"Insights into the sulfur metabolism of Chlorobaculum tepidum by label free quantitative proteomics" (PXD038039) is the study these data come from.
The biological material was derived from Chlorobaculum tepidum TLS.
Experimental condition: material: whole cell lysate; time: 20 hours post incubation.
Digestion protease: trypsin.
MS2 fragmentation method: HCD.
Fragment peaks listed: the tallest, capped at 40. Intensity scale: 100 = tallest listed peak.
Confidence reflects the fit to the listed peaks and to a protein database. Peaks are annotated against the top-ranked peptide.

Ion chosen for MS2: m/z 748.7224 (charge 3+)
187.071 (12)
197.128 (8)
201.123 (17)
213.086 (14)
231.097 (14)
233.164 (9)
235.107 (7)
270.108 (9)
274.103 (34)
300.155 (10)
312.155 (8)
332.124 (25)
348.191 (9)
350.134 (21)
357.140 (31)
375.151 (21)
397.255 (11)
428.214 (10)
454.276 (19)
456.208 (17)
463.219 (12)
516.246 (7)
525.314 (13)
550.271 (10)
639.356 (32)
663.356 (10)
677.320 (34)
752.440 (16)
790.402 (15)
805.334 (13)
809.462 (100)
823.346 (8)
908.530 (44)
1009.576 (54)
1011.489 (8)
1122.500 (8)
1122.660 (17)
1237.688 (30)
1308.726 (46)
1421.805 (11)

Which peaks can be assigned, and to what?
397.255 (y3 +HLK), 454.276 (y4 +G), 525.314 (y5 +A), 639.356 (y6 +N), 752.440 (y7 +I), 809.462 (y8 +G), 908.530 (y9 +V), 1009.576 (y10 +T), 1122.660 (y11 +L), 1237.688 (y12 +D), 1308.726 (y13 +A), 1421.805 (y14 +I), 274.103 (b3 +SGE), 375.151 (b4 +T), 823.346 (b8), 1122.500 (b11 +IAD), 357.140 (b4-18), 456.208 (b5-18), 805.334 (b8-18), 187.071 (int(GE)), 201.123 (int(TV)), 213.086 (int(ET-18)), 231.097 (int(ET)), 235.107 (int(SF)), 300.155 (int(IAD)), 332.124 (int(DSF-18)), 348.191 (int(SFI)), 350.134 (int(DSF)), 463.219 (int(DSFI))

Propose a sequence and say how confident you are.
SGETVDSFIADLTVGINAGHLK - 99%

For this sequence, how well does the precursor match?
Error +0.9 ppm vs. calculated m/z 748.7217.

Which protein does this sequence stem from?
Enolase 1 (eno1, Q8KB35), residues 367 to 388.

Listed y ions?
y3, y4, y5, y6, y7, y8, y9, y10, y11, y12, y13 and y14.

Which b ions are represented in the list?
b3, b4, b8 and b11.